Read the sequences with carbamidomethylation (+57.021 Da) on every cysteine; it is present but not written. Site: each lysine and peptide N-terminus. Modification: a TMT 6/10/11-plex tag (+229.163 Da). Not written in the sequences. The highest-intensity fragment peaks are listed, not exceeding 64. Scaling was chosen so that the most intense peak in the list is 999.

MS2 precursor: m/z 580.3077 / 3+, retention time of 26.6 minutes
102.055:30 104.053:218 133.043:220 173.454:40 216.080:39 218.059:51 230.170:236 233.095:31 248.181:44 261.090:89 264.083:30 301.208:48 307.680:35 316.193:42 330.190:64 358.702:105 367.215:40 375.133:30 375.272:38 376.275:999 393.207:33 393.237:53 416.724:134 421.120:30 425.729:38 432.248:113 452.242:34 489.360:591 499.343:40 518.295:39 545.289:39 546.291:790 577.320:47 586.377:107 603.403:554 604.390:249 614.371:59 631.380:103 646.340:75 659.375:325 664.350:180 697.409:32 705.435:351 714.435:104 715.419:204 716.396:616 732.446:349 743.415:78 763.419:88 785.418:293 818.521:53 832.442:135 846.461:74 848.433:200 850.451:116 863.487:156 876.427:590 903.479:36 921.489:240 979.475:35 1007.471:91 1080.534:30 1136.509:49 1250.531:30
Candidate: AMNIGCMENLK 0.99
Error: +1.8 ppm; Intensity explained: 71%; Backbone bonds with an ion: 10 of 10; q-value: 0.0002; Source protein: Radial spoke head 14 homolog (RSPH14, Q9UHP6); Protein positions: 63-73; Stretches of unproven order: none
Fragment ions: 102.055 immonium E, 104.053 immonium M, 133.043 immonium C(cam), 218.059 int. GC, 230.170 whole tag, 233.095 int. ME-CO, 261.090 int. ME, 301.208 b1, 375.133 int. MEN, 376.275 y1, 421.120 int. CME, 432.248 b2, 489.360 y2, 518.295 a3, 546.291 b3, 586.377 y3-NH3, 603.403 y3, 631.380 a4, 659.375 b4, 714.435 y4-H2O, 715.419 y4-NH3, 716.396 b5, 732.446 y4, 846.461 y5-NH3, 848.433 a6, 863.487 y5, 876.427 b6, 979.475 a7, 1007.471 b7, 1080.534 y7, 1136.509 b8

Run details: The sample was obtained from Homo sapiens. Sample details: material: sperm from semen; clinical group: normal. For digestion, trypsin was used. The peptide ions were fragmented by HCD; the mass spectrometer was Orbitrap Fusion.